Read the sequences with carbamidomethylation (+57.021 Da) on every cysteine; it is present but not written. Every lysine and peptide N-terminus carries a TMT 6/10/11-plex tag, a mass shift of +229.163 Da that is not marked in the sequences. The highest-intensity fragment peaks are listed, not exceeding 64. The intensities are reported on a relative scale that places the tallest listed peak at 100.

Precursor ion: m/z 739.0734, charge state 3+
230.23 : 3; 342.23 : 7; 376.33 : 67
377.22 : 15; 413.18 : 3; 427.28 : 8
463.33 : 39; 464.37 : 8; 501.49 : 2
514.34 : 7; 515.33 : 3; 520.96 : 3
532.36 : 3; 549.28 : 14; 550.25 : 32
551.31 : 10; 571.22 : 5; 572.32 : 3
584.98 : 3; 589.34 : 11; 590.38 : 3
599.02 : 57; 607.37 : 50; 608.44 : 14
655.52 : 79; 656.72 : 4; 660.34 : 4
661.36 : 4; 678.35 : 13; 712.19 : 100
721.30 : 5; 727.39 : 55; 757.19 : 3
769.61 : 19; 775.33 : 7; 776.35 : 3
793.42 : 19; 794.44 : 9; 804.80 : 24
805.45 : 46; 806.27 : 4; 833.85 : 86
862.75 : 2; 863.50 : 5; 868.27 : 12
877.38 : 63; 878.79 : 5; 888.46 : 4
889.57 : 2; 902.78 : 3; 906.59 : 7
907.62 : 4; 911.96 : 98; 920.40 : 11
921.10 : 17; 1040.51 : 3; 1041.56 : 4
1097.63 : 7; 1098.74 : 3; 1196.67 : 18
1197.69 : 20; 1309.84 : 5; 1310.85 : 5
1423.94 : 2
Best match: VQEYQYGVLIDAGSSK (confidence 99%)
PTMs: only the fixed ones
Theoretical neutral mass: 2214.1938 Da
Mass error: +2.1 ppm
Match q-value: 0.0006
Cleavage: one end was not made by the enzyme
Residues whose order the peaks leave open: V1-Y6
Peak assignments:
- 376.33: y1
- 463.33: y2
- 550.25: y3
- 607.37: y4
- 678.35: y5
- 793.42: y6
- 906.59: y7
- 1040.51: b6
- 1097.63: b7
- 549.28: b7++
- 1196.67: b8
- 599.02: b8++
- 1309.84: b9
- 655.52: b9++
- 712.19: b10++
- 769.61: b11++
- 804.80: b12++
- 833.85: b13++
- 920.40: b15++
- 532.36: y3-H2O
- 589.34: y4-H2O
- 660.34: y5-H2O
- 775.33: y6-H2O
- 888.46: y7-H2O
- 868.27: b14-H2O++
- 877.38: b5 or b14++
- 377.22: y1 isotope
- 464.37: y2 isotope
- 551.31: y3 isotope
- 608.44: y4 isotope
- 794.44: y6 isotope
- 907.62: y7 isotope
- 1098.74: b7 isotope
- 1310.85: b9 isotope

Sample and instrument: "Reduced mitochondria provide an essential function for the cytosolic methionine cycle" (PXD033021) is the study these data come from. The origin of the sample is Paratrimastix pyriformis. Sample conditions: material: cells; tmt channels: differential centrifugation subcellular fractions (LOPIT). Proteolysis: trypsin. Mass spectrometer Orbitrap Fusion, fragmentation CID. Fragment tolerance: 0.5 m/z.